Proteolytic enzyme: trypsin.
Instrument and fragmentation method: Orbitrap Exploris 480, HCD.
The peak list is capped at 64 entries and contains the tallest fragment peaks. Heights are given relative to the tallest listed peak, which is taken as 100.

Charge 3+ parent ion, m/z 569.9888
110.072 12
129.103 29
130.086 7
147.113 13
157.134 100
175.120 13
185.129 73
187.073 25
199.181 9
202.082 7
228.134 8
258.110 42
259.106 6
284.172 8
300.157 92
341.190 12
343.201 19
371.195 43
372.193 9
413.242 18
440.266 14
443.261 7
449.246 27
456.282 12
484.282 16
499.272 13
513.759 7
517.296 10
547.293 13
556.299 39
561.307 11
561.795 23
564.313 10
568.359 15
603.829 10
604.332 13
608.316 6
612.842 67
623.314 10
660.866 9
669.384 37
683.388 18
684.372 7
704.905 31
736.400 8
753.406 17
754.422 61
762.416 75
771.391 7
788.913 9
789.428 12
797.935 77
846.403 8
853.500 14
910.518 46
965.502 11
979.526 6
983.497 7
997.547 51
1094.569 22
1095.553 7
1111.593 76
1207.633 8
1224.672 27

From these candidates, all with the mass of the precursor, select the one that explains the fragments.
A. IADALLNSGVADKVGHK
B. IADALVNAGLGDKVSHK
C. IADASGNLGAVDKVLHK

It is A, IADALLNSGVADKVGHK.

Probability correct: 99%
Fragment annotation: 110.072 [imm. H]; 129.103 [y1-18]; 130.086 [y1-17]; 147.113 [y1]; 157.134 [a2]; 185.129 [b2]; 187.073 [int(AD)]; 202.082 [int(NS)]; 228.134 [int(LN)]; 258.110 [int(ADA)]; 259.106 [int(NSG)]; 284.172 [y2]; 300.157 [b3]; 343.201 [a4]; 371.195 [b4]; 413.242 [int(DALL)]; 440.266 [y4]; 456.282 [a5]; 484.282 [b5]; 499.272 [y10(2+)]; 547.293 [y11-18(2+)]; 556.299 [y11(2+)]; 564.313 [p-17(3+)]; 568.359 [y5]; 604.332 [y12-17(2+)]; 612.842 [y12(2+)]; 660.866 [y13-17(2+)]; 669.384 [y13(2+)]; 683.388 [y6]; 704.905 [y14(2+)]; 753.406 [y15-18(2+)]; 754.422 [y7]; 762.416 [y15(2+)]; 789.428 [y16-17(2+)]; 797.935 [y16(2+)]; 853.500 [y8]; 910.518 [y9]; 997.547 [y10]; 1094.569 [y11-17]; 1111.593 [y11]; 1224.672 [y12]